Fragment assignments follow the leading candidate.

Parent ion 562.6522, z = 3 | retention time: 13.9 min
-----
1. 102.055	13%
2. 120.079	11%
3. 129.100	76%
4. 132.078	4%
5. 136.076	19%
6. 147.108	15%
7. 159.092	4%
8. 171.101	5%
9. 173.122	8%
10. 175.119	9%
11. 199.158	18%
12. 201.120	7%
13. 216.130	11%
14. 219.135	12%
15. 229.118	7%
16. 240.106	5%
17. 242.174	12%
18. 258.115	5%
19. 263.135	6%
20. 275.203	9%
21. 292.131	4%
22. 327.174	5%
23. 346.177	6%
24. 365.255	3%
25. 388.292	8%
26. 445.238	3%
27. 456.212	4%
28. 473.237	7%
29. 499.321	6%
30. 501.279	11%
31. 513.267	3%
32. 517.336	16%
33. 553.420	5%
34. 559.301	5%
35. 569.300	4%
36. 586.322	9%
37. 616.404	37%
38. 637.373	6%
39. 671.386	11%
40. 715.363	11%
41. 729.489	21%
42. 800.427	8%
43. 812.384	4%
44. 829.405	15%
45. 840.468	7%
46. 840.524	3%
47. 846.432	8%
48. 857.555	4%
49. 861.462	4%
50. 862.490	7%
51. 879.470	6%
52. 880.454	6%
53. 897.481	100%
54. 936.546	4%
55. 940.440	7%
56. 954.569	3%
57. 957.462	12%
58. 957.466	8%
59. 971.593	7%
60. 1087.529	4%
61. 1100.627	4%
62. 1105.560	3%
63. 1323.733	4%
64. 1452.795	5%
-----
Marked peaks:
mz,ion
275.20,y2 +KK
388.29,y3 +L
517.34,y4 +E
616.40,y5 +V
729.49,y6 +L
857.56,y7 +Q
216.13,b2 +SK
829.41,b7
957.46,b8 +Q
499.32,y4-H2O
840.52,y7-NH3
1452.80,y12-H2O
812.38,b7-NH3
940.44,b8-NH3
102.06,imm E
Suggested sequence: SKDQLEQQLVELKK - near certain, 99%
Chemical formula: C73H128N20O25
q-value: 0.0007
Measured neutral mass: 1684.935 Da
Order not fixed by the main ion series: S1-K2, D3-Q7

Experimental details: Protein digestion was performed with trypsin.